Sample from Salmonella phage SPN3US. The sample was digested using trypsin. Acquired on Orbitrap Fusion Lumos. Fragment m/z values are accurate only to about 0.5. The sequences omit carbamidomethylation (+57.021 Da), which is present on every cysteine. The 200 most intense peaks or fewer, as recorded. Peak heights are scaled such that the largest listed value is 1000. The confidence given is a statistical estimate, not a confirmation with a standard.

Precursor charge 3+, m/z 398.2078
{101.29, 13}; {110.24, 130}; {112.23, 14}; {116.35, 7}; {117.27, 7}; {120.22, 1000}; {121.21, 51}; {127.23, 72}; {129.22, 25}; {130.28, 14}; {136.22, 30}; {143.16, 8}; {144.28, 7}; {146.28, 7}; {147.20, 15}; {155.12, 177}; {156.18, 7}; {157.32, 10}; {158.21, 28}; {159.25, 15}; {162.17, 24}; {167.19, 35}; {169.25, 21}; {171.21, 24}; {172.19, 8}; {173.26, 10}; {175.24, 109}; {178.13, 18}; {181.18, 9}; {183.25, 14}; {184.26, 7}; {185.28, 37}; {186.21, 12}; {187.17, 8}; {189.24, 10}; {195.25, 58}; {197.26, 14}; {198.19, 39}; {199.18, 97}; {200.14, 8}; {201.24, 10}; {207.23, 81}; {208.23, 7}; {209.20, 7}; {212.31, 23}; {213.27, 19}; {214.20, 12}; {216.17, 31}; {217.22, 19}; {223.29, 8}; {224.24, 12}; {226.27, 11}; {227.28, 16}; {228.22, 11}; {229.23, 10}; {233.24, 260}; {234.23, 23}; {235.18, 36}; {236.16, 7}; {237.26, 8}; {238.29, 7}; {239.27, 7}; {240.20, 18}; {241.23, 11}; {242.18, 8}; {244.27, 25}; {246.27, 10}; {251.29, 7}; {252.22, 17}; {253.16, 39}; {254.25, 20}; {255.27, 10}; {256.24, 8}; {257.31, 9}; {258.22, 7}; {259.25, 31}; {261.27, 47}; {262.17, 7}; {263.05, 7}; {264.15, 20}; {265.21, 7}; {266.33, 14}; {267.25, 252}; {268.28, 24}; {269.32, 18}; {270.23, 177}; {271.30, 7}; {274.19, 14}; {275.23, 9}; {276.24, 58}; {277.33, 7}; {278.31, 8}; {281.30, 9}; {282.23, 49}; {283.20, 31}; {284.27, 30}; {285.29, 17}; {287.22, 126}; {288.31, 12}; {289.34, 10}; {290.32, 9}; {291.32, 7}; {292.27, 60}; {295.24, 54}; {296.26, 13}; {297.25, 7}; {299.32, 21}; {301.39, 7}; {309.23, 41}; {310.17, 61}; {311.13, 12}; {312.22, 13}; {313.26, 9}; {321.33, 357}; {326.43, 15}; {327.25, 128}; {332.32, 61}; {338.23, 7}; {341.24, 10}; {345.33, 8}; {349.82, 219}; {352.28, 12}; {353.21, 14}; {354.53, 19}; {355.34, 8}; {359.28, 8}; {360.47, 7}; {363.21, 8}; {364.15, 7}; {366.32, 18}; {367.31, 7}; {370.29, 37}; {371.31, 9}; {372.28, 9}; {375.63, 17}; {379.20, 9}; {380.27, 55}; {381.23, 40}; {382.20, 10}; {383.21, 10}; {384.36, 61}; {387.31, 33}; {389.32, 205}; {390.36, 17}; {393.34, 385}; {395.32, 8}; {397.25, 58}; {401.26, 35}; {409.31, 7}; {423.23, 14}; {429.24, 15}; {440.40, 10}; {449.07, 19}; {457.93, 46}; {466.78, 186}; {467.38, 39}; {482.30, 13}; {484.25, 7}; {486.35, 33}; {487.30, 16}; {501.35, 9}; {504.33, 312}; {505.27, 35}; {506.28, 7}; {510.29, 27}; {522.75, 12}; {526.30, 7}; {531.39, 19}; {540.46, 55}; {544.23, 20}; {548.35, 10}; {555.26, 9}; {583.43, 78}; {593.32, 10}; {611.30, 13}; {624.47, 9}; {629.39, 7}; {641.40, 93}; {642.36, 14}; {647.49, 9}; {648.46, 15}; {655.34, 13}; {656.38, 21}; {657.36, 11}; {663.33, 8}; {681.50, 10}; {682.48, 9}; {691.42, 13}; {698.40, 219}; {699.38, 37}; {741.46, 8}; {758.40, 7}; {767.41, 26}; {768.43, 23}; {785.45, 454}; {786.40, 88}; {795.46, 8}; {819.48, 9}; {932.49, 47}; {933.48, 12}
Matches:
1) IFFSGHDITR (high)
Modified residues: none; Theoretical neutral mass: 1191.6037 Da; Mass error: -1.7 ppm; Explained intensity: 53%; Bond coverage: 9 of 9; Residues the ladder does not order: none
Peak assignments:
110.24,imm H
120.22,imm F
175.24,y1
233.24,a2
261.27,b2
276.24,y2
321.33,y5(2+)
349.82,y6(2+)
380.27,a3
389.32,y3
390.36,y3 iso1
393.34,y7(2+)
466.78,y8(2+)
486.35,y4-H2O
504.33,y4
505.27,y4 iso1
540.46,y9(2+)
641.40,y5
642.36,y5 iso1
698.40,y6
699.38,y6 iso1
785.45,y7
786.40,y7 iso1
932.49,y8
933.48,y8 iso1